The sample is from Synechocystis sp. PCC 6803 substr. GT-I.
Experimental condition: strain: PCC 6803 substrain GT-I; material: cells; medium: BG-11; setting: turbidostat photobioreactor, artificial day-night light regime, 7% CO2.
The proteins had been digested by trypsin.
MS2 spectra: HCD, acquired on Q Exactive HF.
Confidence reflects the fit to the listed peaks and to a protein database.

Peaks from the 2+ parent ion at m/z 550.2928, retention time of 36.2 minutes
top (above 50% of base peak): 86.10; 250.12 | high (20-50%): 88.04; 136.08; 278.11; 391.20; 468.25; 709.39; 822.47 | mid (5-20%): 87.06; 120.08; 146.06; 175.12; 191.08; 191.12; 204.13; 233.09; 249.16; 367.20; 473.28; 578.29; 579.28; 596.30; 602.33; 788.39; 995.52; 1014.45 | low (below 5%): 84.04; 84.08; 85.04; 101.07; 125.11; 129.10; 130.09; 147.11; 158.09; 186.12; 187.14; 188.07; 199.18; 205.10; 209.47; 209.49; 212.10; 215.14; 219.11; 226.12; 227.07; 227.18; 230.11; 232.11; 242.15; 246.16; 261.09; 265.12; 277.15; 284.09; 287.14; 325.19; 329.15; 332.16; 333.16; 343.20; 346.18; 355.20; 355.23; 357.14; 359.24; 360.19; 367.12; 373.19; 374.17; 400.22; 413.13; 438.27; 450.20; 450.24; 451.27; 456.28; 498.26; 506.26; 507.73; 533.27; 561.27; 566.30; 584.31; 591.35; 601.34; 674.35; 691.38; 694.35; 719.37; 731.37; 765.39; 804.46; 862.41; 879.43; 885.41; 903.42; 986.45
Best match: NYLLQTYGK
Probability correct: 99%
Modified residues: none; Elemental formula: C51H78N12O15; Mass error: +0.1 ppm; Matched intensity: 68%; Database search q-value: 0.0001; Source protein: Uncharacterized protein slr1353 (slr1353, P42350); Taxon: Synechocystis sp.; Neutral mass: 1098.571 Da; Order taken from the database: N1-Y2
Peak identities: 147.11 (y1), 204.13 (y2), 367.20 (y3), 468.25 (y4), 596.30 (y5), 709.39 (y6), 355.20 (y6²⁺), 822.47 (y7), 278.11 (b2), 391.20 (b3), 129.10 (y1-H2O), 130.09 (y1-NH3), 186.12 (y2-H2O), 450.24 (y4-H2O), 578.29 (y5-H2O), 579.28 (y5-NH3), 691.38 (y6-H2O), 804.46 (y7-H2O), 261.09 (b2-NH3), 373.19 (b3-H2O), 374.17 (b3-NH3), 879.43 (b7-NH3), 87.06 (a1), 250.12 (a2), 199.18 (internal-LL-CO), 212.10 (internal-QT-H2O), 227.18 (internal-LL), 230.11 (internal-QT), 242.15 (internal-LQ), 249.16 (internal-YL-CO), 265.12 (internal-TY), 277.15 (internal-YL), 325.19 (internal-LQT-H2O), 343.20 (internal-LQT), 355.23 (internal-LLQ), 450.20 (internal-QTYG), 456.28 (internal-LLQT), 506.26 (internal-LQTY), 84.04 (immonium Q-NH3), 84.08 (immonium K-NH3), 86.10 (immonium L/I), 101.07 (immonium Q), 136.08 (immonium Y)